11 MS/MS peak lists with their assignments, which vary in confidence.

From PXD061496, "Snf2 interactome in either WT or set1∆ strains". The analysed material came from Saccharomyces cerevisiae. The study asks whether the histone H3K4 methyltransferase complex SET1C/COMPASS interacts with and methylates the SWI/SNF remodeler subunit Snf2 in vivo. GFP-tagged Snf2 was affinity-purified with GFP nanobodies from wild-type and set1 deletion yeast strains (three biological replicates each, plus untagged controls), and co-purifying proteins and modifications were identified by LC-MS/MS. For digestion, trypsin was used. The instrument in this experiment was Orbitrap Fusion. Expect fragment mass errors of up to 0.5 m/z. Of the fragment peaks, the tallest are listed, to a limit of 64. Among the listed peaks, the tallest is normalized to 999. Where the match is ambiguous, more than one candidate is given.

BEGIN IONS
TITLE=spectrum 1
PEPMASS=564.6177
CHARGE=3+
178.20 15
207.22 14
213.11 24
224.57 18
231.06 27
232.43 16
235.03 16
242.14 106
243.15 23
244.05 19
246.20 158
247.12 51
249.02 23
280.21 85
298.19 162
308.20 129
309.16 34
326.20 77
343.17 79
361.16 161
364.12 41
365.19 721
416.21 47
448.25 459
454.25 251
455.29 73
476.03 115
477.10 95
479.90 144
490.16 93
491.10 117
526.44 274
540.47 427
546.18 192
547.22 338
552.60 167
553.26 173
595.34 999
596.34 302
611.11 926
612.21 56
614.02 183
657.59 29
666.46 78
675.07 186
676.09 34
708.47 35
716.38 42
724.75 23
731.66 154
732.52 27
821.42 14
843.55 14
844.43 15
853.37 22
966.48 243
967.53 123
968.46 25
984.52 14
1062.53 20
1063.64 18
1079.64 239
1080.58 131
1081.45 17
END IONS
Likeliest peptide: ETLQDFHLIFSN[Deamidated]AR
Match confidence: 0.95
Runners-up: none
Explained peaks: b2-H2O 213.11; b2 231.06; y2 246.20; y5 2+ 298.19; b3-H2O 326.20; y3-H2O 343.17; y3 361.16; y4 448.25; b4-H2O 454.25; y8 2+ 479.90; b9-H2O 2+ 540.47; y9 2+ 553.26; y5 595.34; y5 M+1 596.34; y10 2+ 611.11; b10-H2O 2+ 614.02; b11-H2O 2+ 657.59; y11 2+ 675.07; y6 708.47; b6-H2O 716.38; y12 2+ 731.66; y7 821.42; b7-H2O 853.37; b8-H2O 966.48; b8-H2O M+1 967.53; b8 984.52; b9-H2O 1079.64; b9-H2O M+1 1080.58

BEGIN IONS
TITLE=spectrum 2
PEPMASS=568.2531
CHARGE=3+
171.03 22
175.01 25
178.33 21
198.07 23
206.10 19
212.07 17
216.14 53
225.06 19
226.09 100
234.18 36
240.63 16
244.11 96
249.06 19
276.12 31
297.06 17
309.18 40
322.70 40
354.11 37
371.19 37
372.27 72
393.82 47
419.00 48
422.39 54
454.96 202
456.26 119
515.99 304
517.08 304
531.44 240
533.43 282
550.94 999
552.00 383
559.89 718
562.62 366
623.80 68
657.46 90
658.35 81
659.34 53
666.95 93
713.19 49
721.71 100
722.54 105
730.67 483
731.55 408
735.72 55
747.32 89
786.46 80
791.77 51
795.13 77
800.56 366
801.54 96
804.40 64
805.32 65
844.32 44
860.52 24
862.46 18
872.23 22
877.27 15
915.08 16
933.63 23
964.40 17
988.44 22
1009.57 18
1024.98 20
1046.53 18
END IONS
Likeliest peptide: NEQEREIM[Oxidation]ND[Carbamidomethyl]HSK
Match confidence: 0.35
Runners-up: NEQERE[Carbamidomethyl]IM[Oxidation]NDHSK (confidence 0.30); NEQE[Carbamidomethyl]REIM[Oxidation]NDHSK (confidence 0.05); anything else (confidence 0.30)
Explained peaks (first sequence): b2-H2O 226.09; y2 234.18; b2 244.11; y3 371.19; b3 372.27; prec-H2O 3+ 562.62; y5 or b5 657.46; y11-H2O 2+ 721.71; y11 2+ 730.67; y12 2+ 795.13; y6 804.40

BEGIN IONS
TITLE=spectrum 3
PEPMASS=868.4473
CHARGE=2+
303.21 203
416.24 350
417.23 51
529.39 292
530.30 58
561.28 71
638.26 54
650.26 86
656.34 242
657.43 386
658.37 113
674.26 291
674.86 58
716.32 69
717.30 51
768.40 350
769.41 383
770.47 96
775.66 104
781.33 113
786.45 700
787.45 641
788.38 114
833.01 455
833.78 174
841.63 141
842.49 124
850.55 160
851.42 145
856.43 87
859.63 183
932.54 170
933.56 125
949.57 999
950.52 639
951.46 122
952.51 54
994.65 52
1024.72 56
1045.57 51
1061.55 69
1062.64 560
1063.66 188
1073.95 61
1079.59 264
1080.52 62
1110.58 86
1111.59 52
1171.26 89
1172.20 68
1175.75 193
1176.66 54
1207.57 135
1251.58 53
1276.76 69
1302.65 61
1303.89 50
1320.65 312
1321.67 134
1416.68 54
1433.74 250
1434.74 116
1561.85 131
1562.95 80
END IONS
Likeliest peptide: ADTD[Carbamidomethyl]TLLYEQIIQR
Match confidence: 0.50
Runners-up: AD[Carbamidomethyl]TDTLLYEQIIQR (confidence 0.20); anything else (confidence 0.30)
Explained peaks (first sequence): y2 303.21; y3 416.24; y3 M+1 417.23; y4 529.39; y4 M+1 530.30; b5 561.28; b6-H2O 656.34; y5 657.43; y5 M+1 658.37; b6 674.26; b7-H2O or y6-NH3 769.41; y12 2+ 775.66; y6 786.45; y13 2+ 833.01; prec-H2O 2+ 859.63; y7-NH3 or b8-H2O 932.54; y7 949.57; y8-NH3 1045.57; b9-H2O 1061.55; y8 1062.64; y8 M+1 1063.66; b9 1079.59; b9 M+1 1080.52; y9 1175.75; y9 M+1 1176.66; b10 1207.57; y10 1276.76; b11-H2O 1302.65; b11 1320.65; b11 M+1 1321.67; b12-NH3 1416.68; b12 1433.74; b12 M+1 1434.74; b13 1561.85; b13 M+1 1562.95

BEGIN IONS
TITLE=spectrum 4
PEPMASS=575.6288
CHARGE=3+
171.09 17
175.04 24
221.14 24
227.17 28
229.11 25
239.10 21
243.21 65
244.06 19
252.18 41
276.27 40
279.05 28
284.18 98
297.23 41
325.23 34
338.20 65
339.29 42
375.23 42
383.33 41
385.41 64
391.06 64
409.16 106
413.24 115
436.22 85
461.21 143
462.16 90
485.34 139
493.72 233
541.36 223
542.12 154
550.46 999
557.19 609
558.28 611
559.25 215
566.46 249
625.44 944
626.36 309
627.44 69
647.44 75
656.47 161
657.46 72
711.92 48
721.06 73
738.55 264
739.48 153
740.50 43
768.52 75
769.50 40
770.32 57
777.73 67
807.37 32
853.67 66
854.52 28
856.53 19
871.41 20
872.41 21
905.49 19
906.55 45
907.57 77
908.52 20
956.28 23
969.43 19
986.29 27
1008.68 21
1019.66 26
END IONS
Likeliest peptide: GIIELVLDTNSC[Carbamidomethyl]AYR isolated at M+1
Match confidence: 0.99
Runners-up: none
Explained peaks: b2 171.09; b3 284.18; y2 338.20; y3 409.16; b4 413.24; y7 2+ 436.22; y8 2+ 493.72; y9-H2O 2+ 541.36; y9 2+ 550.46; b6 625.44; b6 M+1 626.36; y11 2+ 656.47; y12 2+ 721.06; b7 738.55; b7 M+1 739.48; y6 770.32; b8 853.67; b8 M+1 854.52; y7 871.41

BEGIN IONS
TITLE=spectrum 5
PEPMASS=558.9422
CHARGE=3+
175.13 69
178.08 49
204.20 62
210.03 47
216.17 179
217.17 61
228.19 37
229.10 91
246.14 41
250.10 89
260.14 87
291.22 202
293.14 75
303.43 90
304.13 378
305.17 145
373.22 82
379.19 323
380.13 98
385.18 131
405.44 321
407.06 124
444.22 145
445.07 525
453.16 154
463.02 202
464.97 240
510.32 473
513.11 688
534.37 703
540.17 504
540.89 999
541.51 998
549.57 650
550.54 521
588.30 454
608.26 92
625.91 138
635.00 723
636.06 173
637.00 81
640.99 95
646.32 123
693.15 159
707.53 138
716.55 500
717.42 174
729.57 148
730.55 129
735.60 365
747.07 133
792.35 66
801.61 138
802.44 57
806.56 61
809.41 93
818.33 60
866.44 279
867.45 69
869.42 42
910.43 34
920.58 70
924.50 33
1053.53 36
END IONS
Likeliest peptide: [Carbamidomethyl]-WYSKEDYETLKR
Match confidence: 0.85
Runners-up: anything else (confidence 0.15)
Explained peaks: y1 175.13; a1 216.17; a2 379.19; y6 2+ 405.44; b2 407.06; y7 2+ 463.02; y10-H2O 2+ 625.91; y10 2+ 635.00; y5 646.32; y11-H2O 2+ 707.53; y11 2+ 716.55; y6-NH3 792.35; y6 809.41; b6 866.44; b6 M+1 867.45; y7 924.50; y8 1053.53

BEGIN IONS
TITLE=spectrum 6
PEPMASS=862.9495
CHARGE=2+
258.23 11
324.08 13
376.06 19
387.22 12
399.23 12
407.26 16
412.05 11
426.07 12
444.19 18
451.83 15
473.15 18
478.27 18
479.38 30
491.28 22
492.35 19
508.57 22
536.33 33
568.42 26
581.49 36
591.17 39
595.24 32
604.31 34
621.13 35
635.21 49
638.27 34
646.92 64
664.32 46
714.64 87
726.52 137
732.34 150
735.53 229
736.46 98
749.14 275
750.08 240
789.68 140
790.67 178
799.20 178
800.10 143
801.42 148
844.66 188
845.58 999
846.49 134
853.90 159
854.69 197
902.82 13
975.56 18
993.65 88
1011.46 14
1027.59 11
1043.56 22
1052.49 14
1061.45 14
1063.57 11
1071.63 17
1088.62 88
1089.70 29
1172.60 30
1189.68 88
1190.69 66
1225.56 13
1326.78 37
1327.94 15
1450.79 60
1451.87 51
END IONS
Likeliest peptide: LIATHTNLERDE[Carbamidomethyl]QK
Match confidence: 0.35
Runners-up: LIATHTNLERD[Carbamidomethyl]EQK (confidence 0.35); anything else (confidence 0.30)
Explained peaks (first sequence): b5 536.33; y9 2+ 595.24; y11 2+ 714.64; y5 732.34; prec-H2O 2+ 853.90; b9-H2O 975.56; b9 993.65; y8 1088.62; y8 M+1 1089.70; y9-NH3 1172.60; y9 1189.68; y9 M+1 1190.69; y10 1326.78; y10 M+1 1327.94; b12 1450.79; b12 M+1 1451.87

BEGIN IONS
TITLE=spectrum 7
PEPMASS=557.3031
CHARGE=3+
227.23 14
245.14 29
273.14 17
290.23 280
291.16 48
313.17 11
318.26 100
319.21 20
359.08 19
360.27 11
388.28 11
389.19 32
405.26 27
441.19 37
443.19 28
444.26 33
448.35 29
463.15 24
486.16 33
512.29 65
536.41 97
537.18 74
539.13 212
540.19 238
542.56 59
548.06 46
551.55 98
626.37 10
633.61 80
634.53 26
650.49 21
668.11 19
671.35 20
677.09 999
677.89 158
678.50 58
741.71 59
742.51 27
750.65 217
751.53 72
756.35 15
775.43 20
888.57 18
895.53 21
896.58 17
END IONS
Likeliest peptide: [Carbamidomethyl]-LFSLEKPNLNYFK
Match confidence: 0.35
Runners-up: anything else (confidence 0.65)
Explained peaks: a2 290.23; b2 318.26; b3 405.26; y7 2+ 448.35; y8 2+ 512.29; prec-H2O 3+ 551.55; y10 2+ 633.61; y11 2+ 677.09; y12 2+ 750.65; b6 775.43; y7 895.53

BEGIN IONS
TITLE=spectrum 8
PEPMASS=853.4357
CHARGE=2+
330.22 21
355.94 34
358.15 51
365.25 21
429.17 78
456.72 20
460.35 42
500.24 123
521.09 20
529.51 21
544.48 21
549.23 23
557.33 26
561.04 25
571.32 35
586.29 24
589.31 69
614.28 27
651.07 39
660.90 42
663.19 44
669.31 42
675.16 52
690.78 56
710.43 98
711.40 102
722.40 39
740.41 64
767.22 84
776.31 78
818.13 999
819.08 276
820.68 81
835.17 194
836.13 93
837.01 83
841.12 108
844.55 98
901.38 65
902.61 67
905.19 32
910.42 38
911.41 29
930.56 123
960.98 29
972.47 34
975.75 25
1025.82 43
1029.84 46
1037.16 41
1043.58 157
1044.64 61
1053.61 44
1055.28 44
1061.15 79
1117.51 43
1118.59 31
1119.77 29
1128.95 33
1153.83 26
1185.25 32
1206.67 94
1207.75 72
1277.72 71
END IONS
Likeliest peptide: [Formyl]-DVDAAYLNKVELEAK
Match confidence: 0.90
Runners-up: none
Explained peaks: b3 358.15; b4 429.17; y4 460.35; b5 500.24; y5-H2O 571.32; y5 589.31; b6 663.19; b7 776.31; prec-H2O 2+ 844.55; y8 930.56; y9 1043.58; y9 M+1 1044.64; b10 1117.51; b10 M+1 1118.59; y10 1206.67; y10 M+1 1207.75; y11 1277.72

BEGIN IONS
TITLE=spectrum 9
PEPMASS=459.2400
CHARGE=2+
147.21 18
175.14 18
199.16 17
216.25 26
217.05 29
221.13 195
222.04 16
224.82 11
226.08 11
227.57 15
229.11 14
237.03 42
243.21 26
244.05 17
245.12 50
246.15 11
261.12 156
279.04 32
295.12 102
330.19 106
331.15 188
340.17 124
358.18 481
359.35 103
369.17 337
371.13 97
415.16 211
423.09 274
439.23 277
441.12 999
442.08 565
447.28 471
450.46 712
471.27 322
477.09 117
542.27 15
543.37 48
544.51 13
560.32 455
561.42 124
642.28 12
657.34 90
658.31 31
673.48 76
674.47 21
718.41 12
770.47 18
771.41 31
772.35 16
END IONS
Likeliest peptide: [Formyl]-DTLLWNK
Match confidence: 0.70
Runners-up: DT[Formyl]LLWNK (confidence 0.20)
Explained peaks (first sequence): a2 217.05; y2-H2O 243.21; b2 245.12; y2 261.12; a3 330.19; b3-H2O 340.17; b3 358.18; b3 M+1 359.35; y3 447.28; prec-H2O 2+ 450.46; b4 471.27; y4-NH3 543.37; y4-NH3 M+1 544.51; y4 560.32; y4 M+1 561.42; b5 657.34; b5 M+1 658.31; y5 673.48; y5 M+1 674.47; b6 771.41; b6 M+1 772.35

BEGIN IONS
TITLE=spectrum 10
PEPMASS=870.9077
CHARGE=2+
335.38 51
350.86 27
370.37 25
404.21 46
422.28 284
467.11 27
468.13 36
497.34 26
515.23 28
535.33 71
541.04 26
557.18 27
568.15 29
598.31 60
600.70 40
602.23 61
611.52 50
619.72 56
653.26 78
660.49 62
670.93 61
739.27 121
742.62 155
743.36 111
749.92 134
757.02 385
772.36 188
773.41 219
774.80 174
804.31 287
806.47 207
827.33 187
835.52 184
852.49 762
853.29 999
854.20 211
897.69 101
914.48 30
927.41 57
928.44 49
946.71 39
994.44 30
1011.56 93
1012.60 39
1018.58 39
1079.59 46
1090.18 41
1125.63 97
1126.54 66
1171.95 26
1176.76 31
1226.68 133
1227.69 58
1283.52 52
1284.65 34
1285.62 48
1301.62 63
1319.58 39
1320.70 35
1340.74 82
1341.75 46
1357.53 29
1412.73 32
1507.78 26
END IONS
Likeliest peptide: EISANTNNTC[Carbamidomethyl]TISTSK
Match confidence: 0.99
Runners-up: none
Explained peaks: y3 335.38; y4-H2O 404.21; y4 422.28; b5-H2O 497.34; b5 515.23; y5 535.33; b6-H2O 598.31; y12 2+ 670.93; y14 2+ 749.92; y15 2+ 806.47; y8 897.69; y9 1011.56; y9 M+1 1012.60; y10 1125.63; y10 M+1 1126.54; y11 1226.68; y11 M+1 1227.69; b12-H2O 1301.62; b12 1319.58; b12 M+1 1320.70; y12 1340.74; y12 M+1 1341.75; b14 1507.78

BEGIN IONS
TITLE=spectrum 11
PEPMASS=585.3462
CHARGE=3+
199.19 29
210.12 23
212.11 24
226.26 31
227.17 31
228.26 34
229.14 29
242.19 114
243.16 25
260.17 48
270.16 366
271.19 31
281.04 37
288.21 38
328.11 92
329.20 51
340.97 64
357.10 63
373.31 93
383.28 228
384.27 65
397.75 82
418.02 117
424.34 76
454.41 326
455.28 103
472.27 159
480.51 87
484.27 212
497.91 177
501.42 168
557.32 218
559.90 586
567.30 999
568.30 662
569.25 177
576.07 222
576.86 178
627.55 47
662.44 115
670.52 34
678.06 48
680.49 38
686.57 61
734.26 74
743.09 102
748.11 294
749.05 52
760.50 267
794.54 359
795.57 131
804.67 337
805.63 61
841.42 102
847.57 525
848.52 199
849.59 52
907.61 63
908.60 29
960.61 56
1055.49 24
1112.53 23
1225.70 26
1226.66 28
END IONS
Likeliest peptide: [Carbamidomethyl]-VLLPSINISC[Carbamidomethyl]VQLIK
Match confidence: 0.75
Runners-up: anything else (confidence 0.25)
Explained peaks: a2 or y2-H2O 242.19; y2 260.17; b2 270.16; y3 373.31; b3 383.28; b3 M+1 384.27; b7 2+ 397.75; y7 2+ 424.34; b8 2+ 454.41; b4 480.51; y4-NH3 484.27; b9 2+ 497.91; y4 501.42; b5 567.30; b11 2+ 627.55; b6-H2O 662.44; b6 680.49; y12 2+ 686.57; y13 2+ 743.09; b13 2+ 748.11; y6 760.50; b7 794.54; b7 M+1 795.57; b14 2+ 804.67; y7 847.57; y7 M+1 848.52; b8 907.61; b8 M+1 908.60; y8 960.61